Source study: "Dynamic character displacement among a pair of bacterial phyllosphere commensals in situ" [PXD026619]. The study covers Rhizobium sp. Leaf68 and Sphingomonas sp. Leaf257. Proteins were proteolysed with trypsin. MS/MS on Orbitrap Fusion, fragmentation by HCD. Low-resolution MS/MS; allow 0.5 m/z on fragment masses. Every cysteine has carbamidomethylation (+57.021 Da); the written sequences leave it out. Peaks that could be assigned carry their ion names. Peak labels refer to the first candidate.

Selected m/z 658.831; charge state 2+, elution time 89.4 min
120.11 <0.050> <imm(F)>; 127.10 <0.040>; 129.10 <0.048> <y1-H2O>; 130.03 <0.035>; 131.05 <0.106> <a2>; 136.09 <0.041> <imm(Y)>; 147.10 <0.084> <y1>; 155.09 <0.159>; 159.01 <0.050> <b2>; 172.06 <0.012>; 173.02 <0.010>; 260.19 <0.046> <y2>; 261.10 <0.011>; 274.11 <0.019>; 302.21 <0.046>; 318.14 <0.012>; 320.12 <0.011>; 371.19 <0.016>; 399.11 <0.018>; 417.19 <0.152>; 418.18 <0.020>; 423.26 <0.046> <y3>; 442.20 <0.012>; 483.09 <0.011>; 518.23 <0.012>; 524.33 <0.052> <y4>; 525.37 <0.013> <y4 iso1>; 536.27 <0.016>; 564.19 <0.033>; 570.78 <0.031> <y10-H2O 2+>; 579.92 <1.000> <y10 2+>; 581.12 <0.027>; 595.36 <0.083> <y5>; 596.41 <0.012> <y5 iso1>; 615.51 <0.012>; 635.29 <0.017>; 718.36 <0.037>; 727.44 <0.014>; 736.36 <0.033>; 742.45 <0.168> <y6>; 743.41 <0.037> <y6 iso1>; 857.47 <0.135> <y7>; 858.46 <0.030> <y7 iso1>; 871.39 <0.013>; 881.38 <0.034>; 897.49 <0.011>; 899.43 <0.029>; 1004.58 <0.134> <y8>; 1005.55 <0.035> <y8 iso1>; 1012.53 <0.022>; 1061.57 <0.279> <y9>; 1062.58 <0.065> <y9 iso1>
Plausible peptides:
1) SAPGFDFATYLK (0.99)
Mods: none
Calculated mass: 1315.6449 Da
Intensity explained: 74%
Measured neutral mass: 1315.647 Da
Order not shown by the fragments: S1-A2